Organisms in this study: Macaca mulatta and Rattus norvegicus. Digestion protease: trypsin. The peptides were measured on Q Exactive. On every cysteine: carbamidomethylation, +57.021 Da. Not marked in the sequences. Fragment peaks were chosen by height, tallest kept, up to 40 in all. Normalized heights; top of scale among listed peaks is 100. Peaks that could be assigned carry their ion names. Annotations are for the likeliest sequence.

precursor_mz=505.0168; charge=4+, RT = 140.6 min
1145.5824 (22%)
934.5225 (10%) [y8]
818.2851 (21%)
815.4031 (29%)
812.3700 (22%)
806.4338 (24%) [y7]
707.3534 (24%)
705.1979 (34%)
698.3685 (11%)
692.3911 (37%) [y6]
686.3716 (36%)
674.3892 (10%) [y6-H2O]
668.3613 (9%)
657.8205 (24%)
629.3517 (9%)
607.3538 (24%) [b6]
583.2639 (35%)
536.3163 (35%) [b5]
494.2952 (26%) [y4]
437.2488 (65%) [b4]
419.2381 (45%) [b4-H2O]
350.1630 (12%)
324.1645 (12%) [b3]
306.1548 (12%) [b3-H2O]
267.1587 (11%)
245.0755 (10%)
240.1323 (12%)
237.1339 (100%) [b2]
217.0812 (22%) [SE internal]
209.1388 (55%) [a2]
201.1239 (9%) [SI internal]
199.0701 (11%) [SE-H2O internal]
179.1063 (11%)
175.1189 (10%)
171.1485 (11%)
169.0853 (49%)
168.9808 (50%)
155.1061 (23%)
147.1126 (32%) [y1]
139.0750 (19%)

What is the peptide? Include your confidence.
HVSIVASEMEKNPTFSLK (very strong, 99%)

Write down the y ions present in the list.
y1, y4, y6, y7 and y8.

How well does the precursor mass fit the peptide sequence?
Calc. m/z 505.0160, error +1.5 ppm.